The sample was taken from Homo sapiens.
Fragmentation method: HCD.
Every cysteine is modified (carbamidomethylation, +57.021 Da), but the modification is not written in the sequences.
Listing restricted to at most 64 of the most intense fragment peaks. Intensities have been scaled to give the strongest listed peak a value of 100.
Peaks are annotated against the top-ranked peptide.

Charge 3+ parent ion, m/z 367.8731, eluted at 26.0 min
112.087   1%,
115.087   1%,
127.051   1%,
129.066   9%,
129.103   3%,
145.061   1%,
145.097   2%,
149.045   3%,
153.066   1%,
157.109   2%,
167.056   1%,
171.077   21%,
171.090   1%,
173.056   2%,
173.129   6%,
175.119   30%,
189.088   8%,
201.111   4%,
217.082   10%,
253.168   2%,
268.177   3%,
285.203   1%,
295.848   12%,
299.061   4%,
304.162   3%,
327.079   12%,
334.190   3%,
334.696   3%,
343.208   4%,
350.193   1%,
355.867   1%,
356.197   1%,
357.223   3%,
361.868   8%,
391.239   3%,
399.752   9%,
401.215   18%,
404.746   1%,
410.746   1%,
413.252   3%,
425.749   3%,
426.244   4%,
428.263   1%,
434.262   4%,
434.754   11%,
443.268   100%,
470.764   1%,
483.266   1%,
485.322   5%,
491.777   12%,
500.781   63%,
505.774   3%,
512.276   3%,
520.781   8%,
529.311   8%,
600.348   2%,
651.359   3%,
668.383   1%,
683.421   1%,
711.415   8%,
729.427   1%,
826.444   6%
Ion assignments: 175.119 = y1; 304.162 = y2; 401.215 = y3; 201.111 = y3 2+; 529.311 = y4; 343.208 = y5 2+; 399.752 = y6 2+; 443.268 = y7 2+; 295.848 = y7 3+; 500.781 = y8 2+; 334.190 = y8 3+; 217.082 = b2; 157.109 = y1-H2O; 668.383 = y5-NH3; 334.696 = y5-NH3 2+; 391.239 = y6-NH3 2+; 434.262 = y7-H2O 2+; 434.754 = y7-NH3 2+; 491.777 = y8-H2O 2+; 189.088 = a2; 361.868 = p-H2O 3+; 285.203 = int. RK; 357.223 = int. SLR; 485.322 = int. SLRK; 112.087 = immonium R-NH3
Peptide candidates:
1. TDSLRKPER	near certain
Mods: none
Elemental formula: C45H80N16O16
Calculated mass: 1100.5938 Da
Intensity explained: 72%
Protein: Alsin (ALS2, Q96Q42)
Observed mass: 1100.597 Da
Order not fixed by the main ion series: none